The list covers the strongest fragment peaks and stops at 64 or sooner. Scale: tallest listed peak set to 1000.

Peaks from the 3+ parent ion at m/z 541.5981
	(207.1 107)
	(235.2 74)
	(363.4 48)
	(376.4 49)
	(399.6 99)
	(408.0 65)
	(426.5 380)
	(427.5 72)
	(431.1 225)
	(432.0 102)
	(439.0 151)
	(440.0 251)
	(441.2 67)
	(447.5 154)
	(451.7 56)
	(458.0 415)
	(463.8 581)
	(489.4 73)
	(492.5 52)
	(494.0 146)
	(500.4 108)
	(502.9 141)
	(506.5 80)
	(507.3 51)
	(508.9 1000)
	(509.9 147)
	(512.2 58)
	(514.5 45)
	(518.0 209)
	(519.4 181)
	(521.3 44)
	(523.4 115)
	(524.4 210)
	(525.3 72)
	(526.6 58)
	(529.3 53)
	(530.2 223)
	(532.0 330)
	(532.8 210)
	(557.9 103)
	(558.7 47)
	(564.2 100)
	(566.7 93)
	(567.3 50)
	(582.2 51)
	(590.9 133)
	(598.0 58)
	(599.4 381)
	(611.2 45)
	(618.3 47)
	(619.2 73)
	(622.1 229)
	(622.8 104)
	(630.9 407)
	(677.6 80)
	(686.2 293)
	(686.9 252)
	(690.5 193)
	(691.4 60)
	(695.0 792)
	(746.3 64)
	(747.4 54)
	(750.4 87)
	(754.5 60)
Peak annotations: 426.5 is y4, 611.2 is y6 +GQ, 439.0 is y8++ +HQ, 502.9 is y9++ +Q, 566.7 is y10++ +Q, 630.9 is y11++ +Q, 695.0 is y12++ +Q, 463.8 is y12+++, 518.0 is y13+++ +Y, 235.2 is b2 +AY, 619.2 is b5 +QQQ, 599.4 is b10++, 754.5 is b13++ +PGR, 207.1 is a2, 427.5 is y4 13C
Candidate sequences:
* AYQQQQHQGQPGRP (99%)
Calculated mass: 1621.7710 Da
Precursor error: +0.9 ppm
Explained intensity: 34%
Backbone bonds with an ion: 9 of 13
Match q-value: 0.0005
Taxon: Bemisia tabaci
Precursor neutral mass: 1621.772 Da
Order not shown by the fragments: H7-Q8, G9-Q10, P11-R13

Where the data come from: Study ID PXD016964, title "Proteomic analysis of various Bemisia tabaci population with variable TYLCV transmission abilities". Organism(s): Bemisia tabaci. The sample: material: whole adult insects; medium: cotton seedlings. Digestion protease: trypsin. Acquisition was done on LTQ Orbitrap Velos. Fragment tolerance: 0.5 m/z.